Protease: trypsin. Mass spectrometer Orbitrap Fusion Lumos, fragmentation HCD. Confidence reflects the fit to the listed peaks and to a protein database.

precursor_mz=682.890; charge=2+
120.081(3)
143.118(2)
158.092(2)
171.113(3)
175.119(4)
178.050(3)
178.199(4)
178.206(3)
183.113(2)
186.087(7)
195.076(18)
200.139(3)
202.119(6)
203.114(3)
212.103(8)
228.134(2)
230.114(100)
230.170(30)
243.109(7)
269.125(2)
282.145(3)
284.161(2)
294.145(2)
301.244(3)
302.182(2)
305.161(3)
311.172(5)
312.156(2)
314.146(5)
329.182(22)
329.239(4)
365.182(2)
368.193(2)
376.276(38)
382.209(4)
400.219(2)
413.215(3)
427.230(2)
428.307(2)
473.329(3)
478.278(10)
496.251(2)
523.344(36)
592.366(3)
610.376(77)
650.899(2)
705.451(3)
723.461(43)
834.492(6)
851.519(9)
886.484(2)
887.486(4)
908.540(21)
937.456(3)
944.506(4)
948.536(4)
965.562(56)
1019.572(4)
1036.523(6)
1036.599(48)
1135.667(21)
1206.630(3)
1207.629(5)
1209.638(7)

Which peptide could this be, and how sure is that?
TQVAGGQLSFK[TMT6plex] - confident

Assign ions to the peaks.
{"y1": 376.28, "y2": 523.34, "y3": 610.38, "y4": 723.46, "y5": 851.52, "y6": 908.54, "y7": 965.56, "y8": 1036.60, "y9": 1135.67, "b2": 230.11, "b3": 329.18, "b4": 400.22, "y3-18": 592.37, "y4-18": 705.45, "y5-17": 834.49, "y7-17": 948.54, "y8-17": 1019.57, "b2-18": 212.10, "b3-18": 311.17, "b3-17": 312.16, "b4-18": 382.21, "b6-18": 496.25, "a2": 202.12, "int VA-28": 143.12, "int GQ-28": 158.09, "int VA": 171.11, "int GQ": 186.09, "int QV-28": 200.14, "int QV": 228.13, "int GGQ": 243.11, "int AGGQ": 314.15, "immonium F": 120.08, "whole tag": 230.17}